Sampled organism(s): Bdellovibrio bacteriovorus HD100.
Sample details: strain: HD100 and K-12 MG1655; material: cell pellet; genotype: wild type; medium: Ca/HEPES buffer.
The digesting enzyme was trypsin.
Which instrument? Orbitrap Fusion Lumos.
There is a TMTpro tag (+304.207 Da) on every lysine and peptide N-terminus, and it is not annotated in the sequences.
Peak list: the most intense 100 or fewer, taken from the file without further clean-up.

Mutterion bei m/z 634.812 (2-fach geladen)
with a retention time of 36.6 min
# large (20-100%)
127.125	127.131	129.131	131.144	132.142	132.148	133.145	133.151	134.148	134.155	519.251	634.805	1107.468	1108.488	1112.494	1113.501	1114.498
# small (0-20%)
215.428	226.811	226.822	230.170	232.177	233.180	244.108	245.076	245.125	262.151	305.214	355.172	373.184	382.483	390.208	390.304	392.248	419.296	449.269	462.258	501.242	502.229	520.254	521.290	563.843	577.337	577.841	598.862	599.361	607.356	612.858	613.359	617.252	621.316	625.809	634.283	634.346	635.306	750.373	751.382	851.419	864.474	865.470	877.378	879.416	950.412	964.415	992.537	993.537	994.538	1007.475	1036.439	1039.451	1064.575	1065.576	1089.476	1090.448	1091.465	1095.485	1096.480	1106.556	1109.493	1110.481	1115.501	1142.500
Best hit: SGWDEQSR (0.99)
PTMs: only the fixed ones
Calculated mass: 1267.6118 Da
Backbone bonds with an ion: 5 of 7
Source protein: Endonuclease MutS2 (mutS, Q6MNH7)
Position in protein: 449-456
Order taken from the database: W3-D4, S7-R8
Ions assigned: 127.125 = tag reporter; 127.131 = tag reporter; 129.131 = tag reporter; 131.144 = tag reporter; 132.142 = tag reporter; 132.148 = tag reporter; 133.145 = tag reporter; 133.151 = tag reporter; 134.148 = tag reporter; 134.155 = tag reporter; 245.125 = y2-NH3; 262.151 = y2; 305.214 = cleaved tag; 373.184 = y3-NH3; 390.208 = y3; 392.248 = b1; 449.269 = b2; 501.242 = y4-H2O; 502.229 = y4-NH3; 519.251 = y4; 520.254 = y4 13C; 607.356 = a3; 617.252 = y5-NH3; 625.809 = prec-H2O^2; 750.373 = b4; 751.382 = b4 13C; 851.419 = a5; 877.378 = y7; 879.416 = b5; 1007.475 = b6